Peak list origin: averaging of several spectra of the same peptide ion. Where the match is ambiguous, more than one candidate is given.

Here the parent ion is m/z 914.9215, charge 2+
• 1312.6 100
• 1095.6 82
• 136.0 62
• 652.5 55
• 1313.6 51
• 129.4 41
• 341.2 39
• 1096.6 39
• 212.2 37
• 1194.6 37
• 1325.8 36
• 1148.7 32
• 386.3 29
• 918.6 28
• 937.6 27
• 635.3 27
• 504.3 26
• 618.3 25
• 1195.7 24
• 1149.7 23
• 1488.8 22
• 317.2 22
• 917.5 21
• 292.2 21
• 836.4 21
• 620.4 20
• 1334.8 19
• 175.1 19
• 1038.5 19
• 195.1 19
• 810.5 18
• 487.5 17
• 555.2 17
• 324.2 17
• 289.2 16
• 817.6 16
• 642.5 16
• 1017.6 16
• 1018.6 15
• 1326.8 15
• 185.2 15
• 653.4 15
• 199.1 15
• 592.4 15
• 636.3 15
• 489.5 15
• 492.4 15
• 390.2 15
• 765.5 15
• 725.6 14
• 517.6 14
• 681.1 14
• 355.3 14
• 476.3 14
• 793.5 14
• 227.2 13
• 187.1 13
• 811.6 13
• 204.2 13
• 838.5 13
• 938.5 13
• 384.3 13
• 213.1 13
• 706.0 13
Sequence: NPEYMVGTTALPGYC[Carbamidomethyl]R
Estimated probability: 0.99
PTMs: carbamidomethylation on C15
Matched intensity: 49%
Bonds covered: 12 of 15
Residues the ladder does not order: N1-P2, G13-C15
Ions assigned: y10 at 1095.6, immonium Y at 136.0, y5 at 652.5, b3 at 341.2, y10 iso1 at 1096.6, b2 at 212.2, y11 at 1194.6, y12 at 1325.8, y8 at 937.6, b5 at 635.3, b4 at 504.3, b5-NH3 at 618.3, y11 iso1 at 1195.7, y13 at 1488.8, y2-H2O at 317.2, y7 at 836.4, y1 at 175.1, y9 at 1038.5, b2-NH3 at 195.1, y4 at 555.2, b3-NH3 at 324.2, y12 iso1 at 1326.8, y5 iso1 at 653.4, y6 at 765.5, a4 at 476.3, y8 iso1 at 938.5

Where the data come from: Taxon: Zea mays. Fragmentation was carried out by HCD. Fragments were measured at unit resolution, so match them within 0.5 m/z.